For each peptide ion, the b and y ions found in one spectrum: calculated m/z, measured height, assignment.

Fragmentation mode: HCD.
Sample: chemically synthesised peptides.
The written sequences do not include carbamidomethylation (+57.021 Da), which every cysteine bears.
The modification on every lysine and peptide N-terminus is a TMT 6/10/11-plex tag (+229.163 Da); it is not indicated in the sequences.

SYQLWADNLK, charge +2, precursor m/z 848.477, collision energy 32
317.202 (40) [b1] / 376.276 (64) [y1] / 480.266 (38) [b2] /
489.360 (22) [y2] / 603.403 (99) [y3] / 608.324 (100) [b3] /
718.430 (36) [y4] / 721.408 (87) [b4] / 789.467 (64) [y5] /
907.488 (42) [b5] / 975.546 (69) [y6] / 978.525 (23) [b6] /
1088.630 (33) [y7] / 1093.552 (61) [b7] / 1207.594 (20) [b8] /
1216.689 (13) [y8] / 1320.679 (14) [b9] / 1379.752 (14) [y9]

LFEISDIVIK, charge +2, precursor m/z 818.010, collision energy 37
343.254 (65) [b1] / 376.276 (78) [y1] / 489.360 (53) [y2] /
490.323 (27) [b2] / 588.428 (35) [y3] / 619.365 (84) [b3] /
701.512 (45) [y4] / 732.449 (31) [b4] / 816.539 (13) [y5] /
819.481 (12) [b5] / 903.571 (41) [y6] / 934.508 (100) [b6] /
1016.655 (23) [y7] / 1047.592 (43) [b7] / 1145.698 (16) [y8] /
1146.661 (49) [b8] / 1259.745 (17) [b9] / 1292.766 (28) [y9]

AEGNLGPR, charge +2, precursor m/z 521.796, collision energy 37
175.119 (88) [y1] / 272.172 (18) [y2] / 301.207 (23) [b1] /
329.193 (12) [y3] / 430.250 (26) [b2] / 442.277 (10) [y4] /
487.271 (10) [b3] / 601.314 (100) [b4] / 613.342 (52) [y6] /
714.398 (50) [b5] / 742.384 (28) [y7] / 771.420 (94) [b6]

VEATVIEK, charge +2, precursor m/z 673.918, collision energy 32
329.239 (99) [b1] / 376.276 (100) [y1] / 458.281 (92) [b2] /
505.318 (70) [y2] / 529.318 (53) [b3] / 618.402 (93) [y3] /
630.366 (72) [b4] / 717.471 (48) [y4] / 729.434 (92) [b5] /
818.518 (54) [y5] / 842.518 (61) [b6] / 889.556 (71) [y6] /
971.561 (55) [b7] / 1018.598 (99) [y7]

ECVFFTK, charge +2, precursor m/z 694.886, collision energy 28
359.213 (100) [b1] / 376.276 (68) [y1] / 477.323 (52) [y2] /
519.243 (43) [b2] / 618.312 (59) [b3] / 624.392 (44) [y3] /
765.380 (25) [b4] / 771.460 (43) [y4] / 870.529 (10) [y5] /
912.449 (6) [b5] / 1013.496 (5) [b6] / 1030.559 (7) [y6]

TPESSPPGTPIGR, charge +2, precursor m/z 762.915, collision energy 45
175.119 (54) [y1] / 232.140 (19) [y2] / 331.218 (100) [b1] /
345.224 (4) [y3] / 349.203 (2) [y7 2+] / 397.730 (4) [y8 2+] /
428.271 (1) [b2] / 442.277 (53) [y4] / 543.325 (7) [y5] /
557.313 (27) [b3] / 600.346 (11) [y6] / 644.345 (28) [b4] /
697.399 (25) [y7] / 731.377 (34) [b5] / 794.452 (44) [y8] /
828.430 (1) [b6] / 881.484 (10) [y9] / 925.483 (2) [b7] /
968.516 (20) [y10] / 982.504 (3) [b8] / 1083.552 (2) [b9] /
1097.559 (5) [y11] / 1194.611 (22) [y12]

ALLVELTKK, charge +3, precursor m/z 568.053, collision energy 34
301.207 (49) [b1] / 367.270 (12) [y2 2+] / 376.276 (33) [y1] /
414.291 (33) [b2] / 417.794 (20) [y3 2+] / 474.336 (100) [y4 2+] /
527.375 (35) [b3] / 538.858 (37) [y5 2+] / 588.392 (56) [y6 2+] /
626.444 (20) [b4] / 644.934 (45) [y7 2+] / 663.942 (19) [b8 2+] /
701.476 (41) [y8 2+] / 733.534 (4) [y2] / 755.486 (24) [b5] /
834.581 (5) [y3] / 868.570 (5) [b6] / 947.665 (3) [y4] /
1076.708 (3) [y5]